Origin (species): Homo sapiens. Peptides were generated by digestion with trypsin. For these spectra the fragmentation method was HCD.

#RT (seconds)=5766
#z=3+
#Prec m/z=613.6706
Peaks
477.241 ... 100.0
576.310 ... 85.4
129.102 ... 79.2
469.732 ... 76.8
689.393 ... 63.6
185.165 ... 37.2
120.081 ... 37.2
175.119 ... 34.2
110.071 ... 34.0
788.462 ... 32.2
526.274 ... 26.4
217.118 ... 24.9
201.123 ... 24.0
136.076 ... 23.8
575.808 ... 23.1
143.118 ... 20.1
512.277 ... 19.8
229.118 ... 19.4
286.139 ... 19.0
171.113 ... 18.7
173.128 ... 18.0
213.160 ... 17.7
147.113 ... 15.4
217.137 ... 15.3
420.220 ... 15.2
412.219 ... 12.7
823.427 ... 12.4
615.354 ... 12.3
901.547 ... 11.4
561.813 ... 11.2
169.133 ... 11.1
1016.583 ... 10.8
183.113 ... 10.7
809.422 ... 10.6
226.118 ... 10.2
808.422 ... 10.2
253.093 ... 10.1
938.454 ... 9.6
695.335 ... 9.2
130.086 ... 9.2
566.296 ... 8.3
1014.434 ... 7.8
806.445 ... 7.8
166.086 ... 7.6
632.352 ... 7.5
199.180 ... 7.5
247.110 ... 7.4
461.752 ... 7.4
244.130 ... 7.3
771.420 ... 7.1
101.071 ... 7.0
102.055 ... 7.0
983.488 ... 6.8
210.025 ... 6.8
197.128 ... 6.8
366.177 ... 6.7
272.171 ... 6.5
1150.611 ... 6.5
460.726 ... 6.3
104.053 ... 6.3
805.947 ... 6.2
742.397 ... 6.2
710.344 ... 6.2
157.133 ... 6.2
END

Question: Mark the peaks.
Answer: 110.07 -> imm H | 175.12 -> y1 | 185.17 -> internal IV-CO | 201.12 -> a2 | 213.16 -> internal IV | 229.12 -> b2 | 244.13 -> internal DK | 253.09 -> internal HD | 366.18 -> internal IHD | 412.22 -> b7^2 | 420.22 -> y4 | 460.73 -> b8-H2O^2 | 469.73 -> b8^2 | 477.24 -> y5 | 526.27 -> b9^2 | 575.81 -> b10^2 | 576.31 -> y6 | 632.35 -> b11^2 | 689.39 -> y7 | 788.46 -> y8 | 805.95 -> y15^2 | 806.45 -> y15^2+i | 823.43 -> b7 | 901.55 -> y9 | 938.45 -> b8 | 1150.61 -> b10

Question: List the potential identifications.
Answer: LDKSQ[Deamidated]IHDIVLVGGSTR, probability 0.99

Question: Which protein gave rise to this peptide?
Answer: Heat shock cognate 71 kDa protein (HSPA8, P11142), residues 326 to 342.